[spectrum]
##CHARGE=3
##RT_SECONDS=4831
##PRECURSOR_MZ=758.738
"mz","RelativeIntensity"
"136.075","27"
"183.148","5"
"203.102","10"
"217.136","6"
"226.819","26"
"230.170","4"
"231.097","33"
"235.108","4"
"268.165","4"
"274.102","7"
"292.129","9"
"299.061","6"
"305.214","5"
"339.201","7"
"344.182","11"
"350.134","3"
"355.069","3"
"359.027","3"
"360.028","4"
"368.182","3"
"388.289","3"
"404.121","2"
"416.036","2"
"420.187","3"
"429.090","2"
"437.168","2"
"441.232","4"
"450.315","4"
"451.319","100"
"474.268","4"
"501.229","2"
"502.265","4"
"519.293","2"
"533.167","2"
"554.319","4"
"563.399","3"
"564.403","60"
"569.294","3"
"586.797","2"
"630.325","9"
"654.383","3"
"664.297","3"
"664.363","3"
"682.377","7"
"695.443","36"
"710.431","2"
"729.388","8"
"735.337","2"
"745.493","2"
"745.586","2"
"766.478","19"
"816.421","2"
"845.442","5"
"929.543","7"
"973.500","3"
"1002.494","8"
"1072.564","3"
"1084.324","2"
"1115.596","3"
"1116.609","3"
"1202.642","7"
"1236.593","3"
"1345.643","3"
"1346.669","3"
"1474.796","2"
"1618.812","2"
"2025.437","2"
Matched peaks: 451.319 y1 +K[+304.2071], 564.403 y2 +I, 695.443 y3 +M, 766.478 y4 +A, 929.543 y5 +Y, 1115.596 y7 +GE, 1202.642 y8 +S, 231.097 b2 +TE, 344.182 b3 +L, 441.232 b4 +P, 554.319 b5 +I, 682.377 b7 +GA, 845.442 b8 +Y, 973.500 b9 +Q, 1072.564 b10 +V, 1345.643 b13 +SGE, 664.363 b7-H2O, 203.102 a2, 654.383 a7, 235.108 int. AY, 268.165 int. PIG, 274.102 int. SGE, 292.129 int. YQ, 339.201 int. PIGA, 350.134 int. GEY, 420.187 int. GAYQ, 437.168 int. SGEY, 502.265 int. PIGAY, 630.325 int. PIGAYQ, 136.075 imm(Y), 305.214 tag ion, 1116.609 y7 isotope
Best hit: TELPIGAYQVSGEYAMIK[+304.2071]
Conf.: 50%
Other candidates: TELPLGAYQVSGEYAMIK[+304.2071] (50%)
Observed mass: 2273.192 Da

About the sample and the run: Protein digestion was performed with trypsin. Run on Orbitrap Fusion Lumos.